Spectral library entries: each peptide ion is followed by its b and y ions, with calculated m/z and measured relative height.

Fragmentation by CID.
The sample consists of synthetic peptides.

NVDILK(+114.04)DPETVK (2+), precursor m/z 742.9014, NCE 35
214.119 3 b2
246.181 2 y2
329.146 39 b3
347.229 7 y3
442.230 21 b4
456.743 2 b7^2+
465.748 1 y7^2+
476.271 1 y4
522.290 7 y8^2+
555.314 17 b5
573.324 100 y5
578.832 9 y9^2+
620.314 2 b10^2+
636.346 37 y10^2+
669.849 3 b11^2+
685.880 37 y11^2+
688.351 72 y6
797.452 34 b6
912.479 56 b7
930.489 66 y7
1043.573 59 y8
1138.574 7 b9
1156.657 14 y9
1239.622 5 b10
1271.684 12 y10
1338.690 13 b11

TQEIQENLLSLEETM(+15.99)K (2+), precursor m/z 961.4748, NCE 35
294.148 1 y2
359.156 9 b3
395.196 8 y3
472.240 8 b4
524.238 17 y4
600.299 5 b5
653.281 37 y5
729.341 8 b6
766.365 25 y6
782.400 2 y13^2+
843.384 5 b7
846.922 3 y14^2+
853.397 100 y7
910.951 1 y15^2+
966.481 3 y8
1069.552 27 b9
1079.565 14 y9
1156.584 7 b10
1193.608 27 y10
1269.668 9 b11
1322.651 25 y11
1398.711 10 b12
1450.709 31 y12
1527.754 6 b13
1563.793 11 y13
1628.801 2 b14
1692.836 10 y14
1775.837 1 b15

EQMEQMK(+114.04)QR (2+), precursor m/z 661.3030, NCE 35
258.108 14 b2
303.178 51 y2
389.149 17 b3
402.711 2 y5^2+
467.232 9 y6^2+
510.218 2 b7^2+
518.192 9 b4
532.752 57 y7^2+
545.315 100 y3
596.782 22 y8^2+
646.250 12 b5
676.356 82 y4
777.291 20 b6
804.414 76 y5
933.457 45 y6
1019.428 18 b7
1064.498 44 y7
1147.487 12 b8

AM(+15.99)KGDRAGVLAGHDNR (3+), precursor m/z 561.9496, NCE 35
219.080 1 b2
271.128 3 y4^2+
289.162 22 y2
299.638 3 y5^2+
335.157 3 y6^2+
391.699 4 y7^2+
404.189 2 y3
451.729 4 b9^2+
508.271 10 b10^2+
519.223 2 b5
541.248 100 y4
543.790 7 b11^2+
572.301 1 b12^2+
583.313 6 y11^2+
598.269 14 y5
640.830 4 b13^2+
669.306 36 y6
698.344 51 b14^2+
733.385 28 y14^2+
755.365 2 b15^2+
782.390 4 y7
902.451 3 b9
1015.535 1 b10
1086.572 1 b11